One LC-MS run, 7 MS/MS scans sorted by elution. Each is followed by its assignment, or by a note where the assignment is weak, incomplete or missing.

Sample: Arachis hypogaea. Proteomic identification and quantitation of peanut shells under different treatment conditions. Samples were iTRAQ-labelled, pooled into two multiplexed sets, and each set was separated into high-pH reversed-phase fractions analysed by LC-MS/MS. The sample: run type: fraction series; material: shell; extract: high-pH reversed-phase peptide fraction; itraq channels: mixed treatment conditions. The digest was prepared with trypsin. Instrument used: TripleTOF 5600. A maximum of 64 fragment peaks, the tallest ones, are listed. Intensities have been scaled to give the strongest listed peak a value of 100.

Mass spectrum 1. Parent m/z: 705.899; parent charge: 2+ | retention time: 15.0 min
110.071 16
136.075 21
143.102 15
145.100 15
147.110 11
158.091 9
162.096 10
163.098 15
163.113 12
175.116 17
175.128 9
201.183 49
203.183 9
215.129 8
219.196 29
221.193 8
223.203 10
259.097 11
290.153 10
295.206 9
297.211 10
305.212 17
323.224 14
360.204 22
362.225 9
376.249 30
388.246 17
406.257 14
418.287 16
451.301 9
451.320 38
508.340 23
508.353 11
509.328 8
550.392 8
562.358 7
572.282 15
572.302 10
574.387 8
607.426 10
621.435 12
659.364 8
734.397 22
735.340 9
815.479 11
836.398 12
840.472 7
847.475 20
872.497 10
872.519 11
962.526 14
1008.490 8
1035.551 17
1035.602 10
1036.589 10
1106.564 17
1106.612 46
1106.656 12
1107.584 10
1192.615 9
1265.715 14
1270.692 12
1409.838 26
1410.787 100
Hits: {"(+304.21)-AYGGVLSGGAVR": 0.90}
Formula: C55[13C]7H103N18[15N]O18 | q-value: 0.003
Annotation:
immonium Y: 136.08
y1-NH3: 158.09
y1: 175.12
cleaved tag: 305.21
b1: 376.25
y9: 815.48
y10: 872.50
y11: 1035.55

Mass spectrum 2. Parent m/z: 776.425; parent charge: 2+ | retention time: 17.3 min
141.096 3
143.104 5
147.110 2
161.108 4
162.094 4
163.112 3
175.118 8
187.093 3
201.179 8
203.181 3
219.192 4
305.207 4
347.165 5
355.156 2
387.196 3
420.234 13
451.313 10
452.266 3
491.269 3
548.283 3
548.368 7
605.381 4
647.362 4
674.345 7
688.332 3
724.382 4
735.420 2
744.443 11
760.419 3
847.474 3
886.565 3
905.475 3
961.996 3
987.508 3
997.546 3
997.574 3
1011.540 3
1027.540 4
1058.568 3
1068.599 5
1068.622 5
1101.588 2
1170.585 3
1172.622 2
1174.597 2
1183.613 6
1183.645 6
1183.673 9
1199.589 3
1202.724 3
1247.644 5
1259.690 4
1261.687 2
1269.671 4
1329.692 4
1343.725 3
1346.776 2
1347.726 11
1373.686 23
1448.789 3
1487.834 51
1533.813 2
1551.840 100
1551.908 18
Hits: {"(+304.21)-DAGVISGLNVM(+15.99)R": 0.90}
Formula: C58[13C]7H114N19[15N]O21S | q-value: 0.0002
Annotation:
y1: 175.12
cleaved tag: 305.21
b1: 420.23
b2: 491.27
b3: 548.28
b4: 647.36
y6-NH3: 688.33
b6: 847.47
y8: 905.48
y9-NH3: 987.51
y10-CH4SO: 997.57
y11-CH4SO: 1068.60

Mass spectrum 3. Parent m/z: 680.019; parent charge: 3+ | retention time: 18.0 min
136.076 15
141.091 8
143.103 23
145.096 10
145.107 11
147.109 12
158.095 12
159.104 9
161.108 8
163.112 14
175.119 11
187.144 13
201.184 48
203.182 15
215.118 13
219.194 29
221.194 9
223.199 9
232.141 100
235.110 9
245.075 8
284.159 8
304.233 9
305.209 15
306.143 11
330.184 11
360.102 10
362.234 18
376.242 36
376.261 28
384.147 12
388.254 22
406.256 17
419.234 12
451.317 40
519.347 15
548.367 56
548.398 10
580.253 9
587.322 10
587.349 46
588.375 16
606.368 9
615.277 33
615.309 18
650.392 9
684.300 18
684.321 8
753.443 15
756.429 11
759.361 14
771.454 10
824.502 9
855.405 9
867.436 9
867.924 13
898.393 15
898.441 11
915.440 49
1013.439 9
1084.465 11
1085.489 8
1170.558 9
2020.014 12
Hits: {"(+304.21)-TLSFAIADGSRPGNDGR": 0.99}
Formula: C79[13C]7H140N27[15N]O29 | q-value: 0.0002
Annotation:
y1-NH3: 158.10
y1: 175.12
y2-NH3: 215.12
y2: 232.14
SFA internal: 306.14
b1: 406.26
b2: 519.35
b3-H2O: 588.38
b3: 606.37
y6: 615.28
b4: 753.44
y9: 915.44
y10-NH3: 1013.44
y11-NH3: 1084.47

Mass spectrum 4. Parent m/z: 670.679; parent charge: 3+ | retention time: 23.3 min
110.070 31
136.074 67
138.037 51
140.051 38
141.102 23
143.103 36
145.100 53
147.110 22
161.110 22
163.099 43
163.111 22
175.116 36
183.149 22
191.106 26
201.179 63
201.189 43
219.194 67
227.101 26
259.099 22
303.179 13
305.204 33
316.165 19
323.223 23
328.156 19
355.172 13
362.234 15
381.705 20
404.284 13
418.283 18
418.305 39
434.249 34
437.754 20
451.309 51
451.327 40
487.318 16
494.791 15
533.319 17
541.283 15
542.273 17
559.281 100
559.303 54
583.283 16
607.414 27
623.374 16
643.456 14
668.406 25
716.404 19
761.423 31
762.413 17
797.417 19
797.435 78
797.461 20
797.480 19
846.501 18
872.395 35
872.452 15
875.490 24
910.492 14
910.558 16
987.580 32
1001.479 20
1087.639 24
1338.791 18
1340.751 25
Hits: {"(+304.21)-ISYEIVEPTDPETGR": 0.90}
Formula: C81[13C]7H140N21[15N]O31 | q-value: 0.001
Annotation:
immonium Y: 136.07
y1: 175.12
y3-NH3: 316.17
b1: 418.31
b2-H2O: 487.32
y5-H2O: 541.28
y5: 559.28
b4: 797.44
y8: 872.40

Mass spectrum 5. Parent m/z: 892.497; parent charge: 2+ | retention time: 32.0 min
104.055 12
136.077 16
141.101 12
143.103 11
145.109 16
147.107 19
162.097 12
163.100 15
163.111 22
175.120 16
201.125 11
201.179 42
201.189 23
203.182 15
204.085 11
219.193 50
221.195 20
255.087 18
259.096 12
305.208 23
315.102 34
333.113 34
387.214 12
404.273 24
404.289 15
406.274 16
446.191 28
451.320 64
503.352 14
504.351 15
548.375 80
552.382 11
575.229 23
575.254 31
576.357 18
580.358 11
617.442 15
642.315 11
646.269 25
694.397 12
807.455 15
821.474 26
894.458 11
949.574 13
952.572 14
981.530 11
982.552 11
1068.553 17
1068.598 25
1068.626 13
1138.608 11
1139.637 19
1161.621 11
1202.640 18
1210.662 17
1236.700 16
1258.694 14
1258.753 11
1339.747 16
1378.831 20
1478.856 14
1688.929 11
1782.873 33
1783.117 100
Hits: {"(+304.21)-TVAAMDMLVPK(+304.21)": 0.55, "(+304.21)-VVTEIDENEK(+304.21)": 0.10}
Annotation for the first candidate:
immonium M: 104.06
y1: 451.32
y2: 548.38
b3: 576.36

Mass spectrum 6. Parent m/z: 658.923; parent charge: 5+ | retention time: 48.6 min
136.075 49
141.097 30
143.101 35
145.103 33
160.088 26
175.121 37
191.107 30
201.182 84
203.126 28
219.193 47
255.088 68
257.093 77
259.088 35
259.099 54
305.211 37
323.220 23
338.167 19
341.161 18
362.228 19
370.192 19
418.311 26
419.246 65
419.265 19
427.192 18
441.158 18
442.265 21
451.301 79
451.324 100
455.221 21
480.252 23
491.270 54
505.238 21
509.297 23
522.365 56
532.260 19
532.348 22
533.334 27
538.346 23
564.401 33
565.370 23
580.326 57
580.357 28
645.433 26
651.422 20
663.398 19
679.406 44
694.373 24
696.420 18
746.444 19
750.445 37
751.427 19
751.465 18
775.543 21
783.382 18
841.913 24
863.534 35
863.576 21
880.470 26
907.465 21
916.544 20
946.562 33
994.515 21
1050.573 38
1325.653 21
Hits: {"(+304.21)-GFAVAIMMDTEGSEIHMGDLGGASSAK(+304.21)": 0.90}
Formula: C126[13C]14H228N36[15N]2O46S3 | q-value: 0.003
Annotation:
cleaved tag: 305.21
b1: 362.23
y1: 451.32
b2: 509.30
y2: 522.37
b4: 679.41
y4: 696.42
b5: 750.45
b6: 863.53

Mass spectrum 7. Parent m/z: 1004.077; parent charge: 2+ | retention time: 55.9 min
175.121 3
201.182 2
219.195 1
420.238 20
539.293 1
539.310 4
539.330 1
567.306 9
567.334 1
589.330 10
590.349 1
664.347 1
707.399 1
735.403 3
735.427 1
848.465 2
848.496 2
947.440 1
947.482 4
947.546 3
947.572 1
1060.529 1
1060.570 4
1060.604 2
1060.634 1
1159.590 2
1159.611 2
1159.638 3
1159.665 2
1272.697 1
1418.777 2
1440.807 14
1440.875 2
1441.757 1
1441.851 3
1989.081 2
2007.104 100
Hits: {"(+304.21)-DFPAIVIGSVDATLER": 0.99}
Formula: C83[13C]7H147N22[15N]O28 | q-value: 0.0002
Annotation:
y1: 175.12
b1: 420.24
a2: 539.31
b2: 567.31
y5: 589.33
a4: 707.40
b4: 735.40
b5: 848.50
y9: 947.48
b6: 947.55
y10: 1060.57
b7: 1060.63
y11: 1159.64
y12: 1272.70
b11: 1418.78
y14: 1440.81
parent: 2007.10